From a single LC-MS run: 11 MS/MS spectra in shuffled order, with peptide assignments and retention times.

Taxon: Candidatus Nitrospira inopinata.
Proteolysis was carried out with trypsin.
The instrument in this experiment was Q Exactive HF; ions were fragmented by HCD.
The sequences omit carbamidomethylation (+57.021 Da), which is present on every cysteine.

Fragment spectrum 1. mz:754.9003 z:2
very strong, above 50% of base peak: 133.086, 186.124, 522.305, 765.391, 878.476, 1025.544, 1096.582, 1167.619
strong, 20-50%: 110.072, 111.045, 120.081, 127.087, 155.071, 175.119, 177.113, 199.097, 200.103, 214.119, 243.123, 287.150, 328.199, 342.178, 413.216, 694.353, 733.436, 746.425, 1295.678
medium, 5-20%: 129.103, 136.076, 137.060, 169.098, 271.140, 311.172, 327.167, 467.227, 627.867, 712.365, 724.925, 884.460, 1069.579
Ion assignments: y1 +R = 175.119 | y4 +AYL = 522.305 | y6 +GD = 694.353 | y7 +A = 765.391 | y8 +I = 878.476 | y9 +F = 1025.544 | y10 +A = 1096.582 | y11 +A = 1167.619 | y12 +Q = 1295.678 | b2 +NV = 214.119 | b3 +Q = 342.178 | b4 +A = 413.216 | b5-NH3 = 467.227 | a2 = 186.124 | int(QA) = 200.103 | int(QAA) = 271.140 | imm. F = 120.081 | imm. Y = 136.076
Putative IDs:
1) NVQAAFIAGDAYLR (99%)
Eluted at 44.1 min

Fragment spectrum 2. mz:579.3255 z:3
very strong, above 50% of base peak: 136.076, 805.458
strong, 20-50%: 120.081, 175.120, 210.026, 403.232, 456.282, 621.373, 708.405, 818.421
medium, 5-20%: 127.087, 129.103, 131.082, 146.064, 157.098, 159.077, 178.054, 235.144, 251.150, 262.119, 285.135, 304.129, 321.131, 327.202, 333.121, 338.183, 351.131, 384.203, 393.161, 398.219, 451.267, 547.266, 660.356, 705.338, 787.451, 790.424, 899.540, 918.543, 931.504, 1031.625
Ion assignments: y1 +R = 175.120 | y2 +Y = 338.183 | y3 +L = 451.267 | y5 +GI = 621.373 | y6 +S = 708.405 | y7 +P = 805.458 | y7 2+ = 403.232 | y8 +I = 918.543 | y9 +L = 1031.625 | b2 +GT = 159.077 | b6 = 705.338 | b7 +L = 818.421 | b8 +I = 931.504 | y7-H2O = 787.451 | b3-H2O = 304.129 | a2 = 131.082 | a7 = 790.424 | int(HL) = 251.150 | int(FH) = 285.135 | int(VFH) = 384.203 | int(FHL) = 398.219 | int(YVFH) = 547.266 | imm. F = 120.081 | imm. Y = 136.076
Putative IDs:
1) GTYVFHLIPSGILYR (99%)
Eluted at 53.1 min

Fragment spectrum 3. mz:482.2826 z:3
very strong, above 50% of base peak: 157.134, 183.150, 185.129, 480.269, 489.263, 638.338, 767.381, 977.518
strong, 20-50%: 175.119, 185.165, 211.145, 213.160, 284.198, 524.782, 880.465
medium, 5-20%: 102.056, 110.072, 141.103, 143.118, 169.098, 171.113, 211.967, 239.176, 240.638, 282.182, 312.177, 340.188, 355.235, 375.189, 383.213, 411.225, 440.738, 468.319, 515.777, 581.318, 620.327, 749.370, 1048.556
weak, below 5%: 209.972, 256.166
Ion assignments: y1 +R = 175.119 | y2 +H = 312.177 | y3 +A = 383.213 | y4 +P = 480.269 | y4 2+ = 240.638 | y5 +T = 581.318 | y6 +G = 638.338 | y7 +E = 767.381 | y8 +I = 880.465 | y8 2+ = 440.738 | y9 +P = 977.518 | y9 2+ = 489.263 | y10 +A = 1048.556 | y10 2+ = 524.782 | b2 +LA = 185.129 | b3 +V = 284.198 | b5 +IA = 468.319 | y6-H2O = 620.327 | y7-H2O = 749.370 | y7-H2O 2+ = 375.189 | y10-H2O 2+ = 515.777 | a2 = 157.134 | int(AP-CO) = 141.103 | int(AV-CO) = 143.118 | int(AP) = 169.098 | int(AV) = 171.113 | int(PI-CO) = 183.150 | int(VI-CO) = 185.165 | int(PI) = 211.145 | int(VI) = 213.160 | int(IAP) = 282.182 | int(PIE) = 340.188 | int(AVIA) = 355.235 | int(APIE) = 411.225 | imm. E = 102.056 | imm. H = 110.072
Putative IDs:
1) LAVIAPIEGTPAHR (99%)
Eluted at 28.2 min

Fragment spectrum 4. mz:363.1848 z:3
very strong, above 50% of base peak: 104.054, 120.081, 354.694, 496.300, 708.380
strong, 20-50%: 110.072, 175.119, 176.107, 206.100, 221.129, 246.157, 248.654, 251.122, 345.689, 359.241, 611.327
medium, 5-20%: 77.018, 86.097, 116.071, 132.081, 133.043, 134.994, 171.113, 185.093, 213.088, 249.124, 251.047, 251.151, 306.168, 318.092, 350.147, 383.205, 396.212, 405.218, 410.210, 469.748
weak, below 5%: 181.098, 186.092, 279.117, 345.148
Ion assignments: y1 +R = 175.119 | y2 +A = 246.157 | y3 +L = 359.241 | y4 +H = 496.300 | y4 2+ = 248.654 | y5 +D = 611.327 | y5 2+ = 306.168 | y6 +P = 708.380 | y6 2+ = 354.694 | y7 2+ +T = 405.218 | b2 +MF = 279.117 | y6-H2O 2+ = 345.689 | y7-H2O 2+ = 396.212 | y8-H2O 2+ = 469.748 | a2 = 251.122 | int(PD-CO) = 185.093 | int(PD) = 213.088 | int(FT-CO) = 221.129 | int(FT) = 249.124 | int(HL) = 251.151 | int(PDH) = 350.147 | imm. L/I = 86.097 | imm. M = 104.054 | imm. H = 110.072 | imm. F = 120.081
Putative IDs:
1) MFTPDHLAR (99%)
Eluted at 20.8 min

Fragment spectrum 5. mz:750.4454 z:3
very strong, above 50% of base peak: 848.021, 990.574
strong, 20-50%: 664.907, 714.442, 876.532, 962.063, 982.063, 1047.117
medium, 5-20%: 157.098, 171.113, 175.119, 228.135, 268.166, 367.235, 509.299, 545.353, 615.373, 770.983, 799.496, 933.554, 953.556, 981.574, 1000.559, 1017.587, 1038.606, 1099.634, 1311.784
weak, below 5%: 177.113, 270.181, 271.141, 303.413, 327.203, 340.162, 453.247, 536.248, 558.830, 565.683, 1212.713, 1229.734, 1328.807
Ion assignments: y1 +R = 175.119 | y4 +RLT = 545.353 | y8 = 1017.587 | y8 2+ = 509.299 | y9 2+ +V = 558.830 | y10 +I = 1229.734 | y10 2+ = 615.373 | y11 +V = 1328.807 | y11 2+ = 664.907 | y12 2+ +V = 714.442 | y13 2+ +L = 770.983 | y14 2+ +G = 799.496 | y15 2+ +P = 848.021 | y16 2+ +G = 876.532 | y17 2+ +N = 933.554 | y18 2+ +G = 962.063 | y19 2+ +G = 990.574 | y20 2+ +I = 1047.117 | b2 +GV = 157.098 | b3 +I = 270.181 | b4 +G = 327.203 | y8-NH3 = 1000.559 | y9-NH3 = 1099.634 | y10-NH3 = 1212.713 | y18-NH3 2+ = 953.556 | y19-H2O 2+ = 981.574 | y19-NH3 2+ = 982.063 | y20-NH3 2+ = 1038.606 | b15-H2O = 1311.784 | int(IG) = 171.113 | int(IGG) = 228.135 | int(PGL) = 268.166 | int(PGLV) = 367.235
Putative IDs:
1) GVIGGNGPGLVVIVPFIDRLTR (99%)
Eluted at 66.7 min

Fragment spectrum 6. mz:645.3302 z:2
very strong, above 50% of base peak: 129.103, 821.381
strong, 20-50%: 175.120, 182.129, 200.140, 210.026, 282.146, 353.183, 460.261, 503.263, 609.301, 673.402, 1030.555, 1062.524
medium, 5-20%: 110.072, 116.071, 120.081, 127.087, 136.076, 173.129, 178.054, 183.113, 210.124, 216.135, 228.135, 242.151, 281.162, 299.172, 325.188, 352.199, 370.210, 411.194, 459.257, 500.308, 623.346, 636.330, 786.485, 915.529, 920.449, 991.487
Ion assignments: y1 +R = 175.120 | y5 = 609.301 | y7 +PD = 821.381 | y7 2+ = 411.194 | y8 +V = 920.449 | y9 +A = 991.487 | y10 +A = 1062.524 | b2 +QV = 228.135 | b3 +A = 299.172 | b4 +A = 370.210 | b2-H2O = 210.124 | b3-H2O = 281.162 | b3-NH3 = 282.146 | b4-H2O = 352.199 | b4-NH3 = 353.183 | a2 = 200.140 | precursor-H2O 2+ = 636.330 | int(VAA) = 242.151 | imm. Y = 136.076
Putative IDs:
1) QVAAVPDYAAER (99%)
Eluted at 24.3 min

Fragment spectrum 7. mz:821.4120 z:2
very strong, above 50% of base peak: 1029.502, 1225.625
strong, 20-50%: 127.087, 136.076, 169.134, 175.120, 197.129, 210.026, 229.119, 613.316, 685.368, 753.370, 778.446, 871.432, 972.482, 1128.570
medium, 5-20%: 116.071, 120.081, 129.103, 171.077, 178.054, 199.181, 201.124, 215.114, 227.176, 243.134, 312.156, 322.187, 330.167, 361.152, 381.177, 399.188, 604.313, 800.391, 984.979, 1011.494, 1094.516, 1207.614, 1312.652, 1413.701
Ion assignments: y1 +R = 175.120 | y2 +F = 322.187 | y5 +TYV = 685.368 | y6 +D = 800.391 | y7 +A = 871.432 | y8 +T = 972.482 | y9 +G = 1029.502 | y10 +V = 1128.570 | y11 +P = 1225.625 | y12 +S = 1312.652 | y13 +T = 1413.701 | b2 +ID = 229.119 | b3 +T = 330.167 | b6 +SPV = 613.316 | y9-H2O = 1011.494 | y11-H2O = 1207.614 | y11-H2O 2+ = 604.313 | b3-H2O = 312.156 | b4-H2O = 399.188 | a2 = 201.124 | int(PV-CO) = 169.134 | int(PV) = 197.129 | imm. F = 120.081 | imm. Y = 136.076
Putative IDs:
1) IDTSPVGTADTYVFR (99%)
Eluted at 43.5 min

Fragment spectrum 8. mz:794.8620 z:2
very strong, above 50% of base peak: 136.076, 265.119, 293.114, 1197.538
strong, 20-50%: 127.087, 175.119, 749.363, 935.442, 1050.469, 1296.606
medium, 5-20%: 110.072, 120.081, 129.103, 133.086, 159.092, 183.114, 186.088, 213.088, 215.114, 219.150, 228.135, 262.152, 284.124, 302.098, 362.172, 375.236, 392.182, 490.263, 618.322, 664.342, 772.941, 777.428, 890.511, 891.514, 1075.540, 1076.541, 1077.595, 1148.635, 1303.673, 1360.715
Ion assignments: y1 +R = 175.119 | y2 +S = 262.152 | y3 +I = 375.236 | y4 +D = 490.263 | y5 +Q = 618.322 | y6 +M = 749.363 | y7 +W = 935.442 | y8 +D = 1050.469 | y9 +F = 1197.538 | y10 +V = 1296.606 | b2 +YE = 293.114 | b3 +V = 392.182 | a2 = 265.119 | int(VFD) = 362.172 | imm. F = 120.081 | imm. Y = 136.076 | imm. W = 159.092
Putative IDs:
1) YEVFDWMQDISR (99%)
Eluted at 62.6 min

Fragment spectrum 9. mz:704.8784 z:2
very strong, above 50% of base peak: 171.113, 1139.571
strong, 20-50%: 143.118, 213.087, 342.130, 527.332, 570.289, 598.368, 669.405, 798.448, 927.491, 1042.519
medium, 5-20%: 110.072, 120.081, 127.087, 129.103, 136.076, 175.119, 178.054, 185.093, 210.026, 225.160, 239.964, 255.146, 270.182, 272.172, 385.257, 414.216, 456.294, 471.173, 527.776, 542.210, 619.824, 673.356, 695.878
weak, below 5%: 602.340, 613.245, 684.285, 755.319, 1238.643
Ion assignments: y1 +R = 175.119 | y2 +P = 272.172 | y3 +L = 385.257 | y4 +A = 456.294 | y5 +A = 527.332 | y6 +A = 598.368 | y7 +A = 669.405 | y8 +E = 798.448 | y9 +E = 927.491 | y10 +D = 1042.519 | y11 +P = 1139.571 | y11 2+ = 570.289 | y12 +V = 1238.643 | y12 2+ = 619.824 | b2 +VA = 171.113 | b3 +V = 270.182 | y2-NH3 = 255.146 | a2 = 143.118 | precursor-H2O 2+ = 695.878 | int(PD-CO) = 185.093 | int(PD) = 213.087 | int(PDE) = 342.130 | int(PDEE) = 471.173 | int(PDEEA) = 542.210 | int(PDEEAA) = 613.245
Putative IDs:
1) VAVPDEEAAAALPR (99%)
Eluted at 34.3 min

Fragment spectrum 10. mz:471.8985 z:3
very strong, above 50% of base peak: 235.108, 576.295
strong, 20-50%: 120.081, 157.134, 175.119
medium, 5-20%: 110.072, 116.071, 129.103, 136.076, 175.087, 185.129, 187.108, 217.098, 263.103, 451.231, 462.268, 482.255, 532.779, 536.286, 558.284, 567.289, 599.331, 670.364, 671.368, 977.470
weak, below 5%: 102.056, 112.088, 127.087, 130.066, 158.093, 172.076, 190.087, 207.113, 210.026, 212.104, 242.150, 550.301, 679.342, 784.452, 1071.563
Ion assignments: y1 +R = 175.119 | y3 +FE = 451.231 | y4 +V = 550.301 | y5 +E = 679.342 | y7 2+ +QR = 482.255 | y8 2+ +T = 532.779 | y9 2+ +S = 576.295 | b2 +DF = 263.103 | y1-NH3 = 158.093 | y9-H2O 2+ = 567.289 | a2 = 235.108 | imm. E = 102.056 | imm. R-NH3 = 112.088 | imm. F = 120.081
Putative IDs:
1) DFSTQREVFER (99%)
Probable co-eluting peptide: ALGVGTELAHSSIR [z=3] - b2 = 185.129 | b3 = 242.150 | y4 = 462.268 | y5 = 599.331 | y6 = 670.364
Eluted at 25.5 min

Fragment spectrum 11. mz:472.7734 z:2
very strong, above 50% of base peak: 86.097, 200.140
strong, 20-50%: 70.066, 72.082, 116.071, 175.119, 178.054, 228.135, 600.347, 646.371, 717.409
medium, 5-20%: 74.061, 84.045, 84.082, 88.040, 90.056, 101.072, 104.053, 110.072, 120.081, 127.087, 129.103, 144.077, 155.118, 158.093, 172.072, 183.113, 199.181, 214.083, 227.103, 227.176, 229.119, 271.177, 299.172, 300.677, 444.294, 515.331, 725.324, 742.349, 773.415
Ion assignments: y1 +R = 175.119 | y4 +GVL = 444.294 | y5 +A = 515.331 | y6 +M = 646.371 | y7 +A = 717.409 | b2 +NL = 228.135 | b3 +A = 299.172 | y1-NH3 = 158.093 | a2 = 200.140 | a3 = 271.177 | imm. V = 72.082 | imm. L/I = 86.097 | imm. M = 104.053
Putative IDs:
1) NLAMAGVLR (99%)
Eluted at 31.2 min